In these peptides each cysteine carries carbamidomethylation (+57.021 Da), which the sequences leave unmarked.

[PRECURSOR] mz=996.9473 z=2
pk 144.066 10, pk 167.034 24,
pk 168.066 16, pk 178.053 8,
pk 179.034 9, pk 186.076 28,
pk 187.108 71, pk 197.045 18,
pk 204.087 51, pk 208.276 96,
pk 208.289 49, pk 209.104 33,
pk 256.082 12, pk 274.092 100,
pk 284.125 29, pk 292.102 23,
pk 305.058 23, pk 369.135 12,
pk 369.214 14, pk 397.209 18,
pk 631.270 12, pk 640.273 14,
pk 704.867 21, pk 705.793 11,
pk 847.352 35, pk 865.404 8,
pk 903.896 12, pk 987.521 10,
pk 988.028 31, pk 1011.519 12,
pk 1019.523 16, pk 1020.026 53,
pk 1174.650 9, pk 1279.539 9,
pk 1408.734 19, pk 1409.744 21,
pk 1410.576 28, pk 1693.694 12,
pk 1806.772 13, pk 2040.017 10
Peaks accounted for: 187.11 = y2, 847.35 = b15++, 209.10 = b2, 284.13 = internal-PAD, 1410.58 = b12, 397.21 = y4-H2O, 640.27 = b11++, 1806.77 = b16, 631.27 = b11-H2O++, 369.14 = b3, 903.90 = b16++, 1693.69 = b15, 705.79 = b12++, 1279.54 = b11
Proposed peptide: AHCLSEVEHDTMPADLPA
P(correct): 0.90
PTMs: only the fixed ones
Mass error: +4.2 ppm
Bonds covered: 6 of 17
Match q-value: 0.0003
Protein's organism: Mus musculus
Observed mass: 1991.880 Da
Cleavage: one end was not made by the enzyme
Residues the ladder does not order: A1-H2, L4-T11, P13-D15, P17-A18

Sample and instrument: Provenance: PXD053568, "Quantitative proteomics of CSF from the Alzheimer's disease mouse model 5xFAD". The sample material stems from Mus musculus. Peptides were produced with trypsin as the protease. Instrument used: Q Exactive HF. Fragmentation used: HCD.